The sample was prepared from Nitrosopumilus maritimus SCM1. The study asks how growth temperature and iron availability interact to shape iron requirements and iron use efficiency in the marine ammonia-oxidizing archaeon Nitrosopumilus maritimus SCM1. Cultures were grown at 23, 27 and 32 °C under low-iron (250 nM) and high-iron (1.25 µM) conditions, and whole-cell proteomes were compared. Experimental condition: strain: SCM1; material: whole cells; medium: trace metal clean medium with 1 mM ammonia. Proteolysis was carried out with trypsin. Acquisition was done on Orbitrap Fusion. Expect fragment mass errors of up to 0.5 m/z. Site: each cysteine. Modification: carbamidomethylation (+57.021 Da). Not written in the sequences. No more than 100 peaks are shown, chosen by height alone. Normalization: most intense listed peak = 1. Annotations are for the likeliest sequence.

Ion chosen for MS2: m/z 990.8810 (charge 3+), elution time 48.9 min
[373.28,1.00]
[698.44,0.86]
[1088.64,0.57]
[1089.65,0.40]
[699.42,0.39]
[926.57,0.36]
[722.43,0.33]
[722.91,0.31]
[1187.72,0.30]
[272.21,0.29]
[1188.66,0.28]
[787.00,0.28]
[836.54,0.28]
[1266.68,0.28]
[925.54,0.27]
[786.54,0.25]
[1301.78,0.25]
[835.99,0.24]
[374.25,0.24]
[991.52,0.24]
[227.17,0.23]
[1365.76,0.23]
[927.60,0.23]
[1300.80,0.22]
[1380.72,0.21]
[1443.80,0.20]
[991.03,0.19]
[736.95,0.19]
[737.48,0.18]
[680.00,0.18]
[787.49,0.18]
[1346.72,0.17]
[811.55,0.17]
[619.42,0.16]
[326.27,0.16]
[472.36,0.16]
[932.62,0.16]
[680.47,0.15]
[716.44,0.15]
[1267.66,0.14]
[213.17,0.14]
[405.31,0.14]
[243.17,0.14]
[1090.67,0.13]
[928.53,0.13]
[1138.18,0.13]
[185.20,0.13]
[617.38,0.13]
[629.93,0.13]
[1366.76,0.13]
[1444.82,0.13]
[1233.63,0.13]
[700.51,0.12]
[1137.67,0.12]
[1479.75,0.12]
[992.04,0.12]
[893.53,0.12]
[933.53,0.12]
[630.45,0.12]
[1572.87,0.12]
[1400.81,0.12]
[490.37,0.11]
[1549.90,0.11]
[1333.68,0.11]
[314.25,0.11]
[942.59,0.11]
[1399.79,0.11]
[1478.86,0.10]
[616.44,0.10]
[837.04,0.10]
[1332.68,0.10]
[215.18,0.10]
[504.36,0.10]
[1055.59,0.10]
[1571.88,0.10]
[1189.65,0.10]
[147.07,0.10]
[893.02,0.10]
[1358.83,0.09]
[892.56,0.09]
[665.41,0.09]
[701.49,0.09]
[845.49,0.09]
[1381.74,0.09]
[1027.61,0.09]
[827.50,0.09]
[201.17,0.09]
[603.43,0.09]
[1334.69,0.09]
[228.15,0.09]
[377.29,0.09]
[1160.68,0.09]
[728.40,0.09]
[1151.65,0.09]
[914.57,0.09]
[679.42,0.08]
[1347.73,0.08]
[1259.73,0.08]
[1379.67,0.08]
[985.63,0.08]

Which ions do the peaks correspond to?
y1 +K 147.07, y3 +PE 373.28, y4 +V 472.36, y6 +PE 698.44, y7 +I 811.55, y8 +N 925.54, y9 +Y 1088.64, y10 +V 1187.72, y11 +L 1300.80, y12 +V 1399.79, b2 +EL 243.17, b3 +A 314.25, b9 932.62, b13 1358.83, b13++ 680.00, b15++ +GG 736.95, b16 +V 1571.88, b16++ 786.54, b17++ +V 835.99, b18++ +L 892.56, b9-H2O 914.57, a2 215.18, y3 isotope 374.25, y6 isotope 699.42, b9 isotope 933.53, y9 isotope 1089.65, y10 isotope 1188.66, y12 isotope 1400.81, b16 isotope 1572.87

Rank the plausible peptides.
ELAPGTLHIPESIGGVVLVYNIPEVPEK
Estimated confidence: 99%

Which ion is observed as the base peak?
Peak m/z 373.28 -> y3: the last 3 residues (PEK), charge 1+.